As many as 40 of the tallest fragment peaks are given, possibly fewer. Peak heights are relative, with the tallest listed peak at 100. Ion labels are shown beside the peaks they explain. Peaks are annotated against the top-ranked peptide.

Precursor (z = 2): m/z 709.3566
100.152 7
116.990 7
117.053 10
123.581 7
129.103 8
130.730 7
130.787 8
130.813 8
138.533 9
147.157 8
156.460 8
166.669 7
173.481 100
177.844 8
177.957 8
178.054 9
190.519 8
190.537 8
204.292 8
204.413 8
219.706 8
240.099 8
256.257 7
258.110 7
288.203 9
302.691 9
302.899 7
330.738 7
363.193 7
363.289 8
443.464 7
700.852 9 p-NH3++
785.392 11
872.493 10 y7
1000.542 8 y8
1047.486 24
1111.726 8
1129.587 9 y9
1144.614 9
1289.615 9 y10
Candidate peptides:
1. KC[Carbamidomethyl]EQELEVQVR, 90%
Elemental formula: C58H100N18O21S
Calculated monoisotopic mass: 1416.7031 Da
Share of listed intensity explained: 11%
Cleavages seen: 4 of 10
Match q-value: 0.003
Source protein: Ribonuclease Y (rny, Q728D2)
Location: 289-299
Observed mass: 1416.699 Da

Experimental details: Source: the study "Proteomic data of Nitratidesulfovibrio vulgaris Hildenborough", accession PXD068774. Sample source (organism): Nitratidesulfovibrio vulgaris str. Hildenborough. The study examines how the sulfonamide antibiotic sulfamethoxazole (SMX) affects the physiology and proteome of the sulfate-reducing bacterium Nitratidesulfovibrio vulgaris Hildenborough, which transforms SMX anaerobically. Triplicate cultures grown on hydrogen plus acetate with sulfate, with or without 100 µM SMX, and SMX cultures grown with lactate and sulfate were harvested in stationary phase for label-free shotgun proteomics. Sample details: strain: Hildenborough DSM 644; material: whole cell pellet; treatment: no sulfamethoxazole; dose: 0 µM; medium: hydrogen, acetate, sulfate; time: day 31, late stationary phase; extract: tryptic digest of crude extract. Digestion enzyme: trypsin. Acquisition details: instrument Orbitrap Fusion, fragmentation HCD.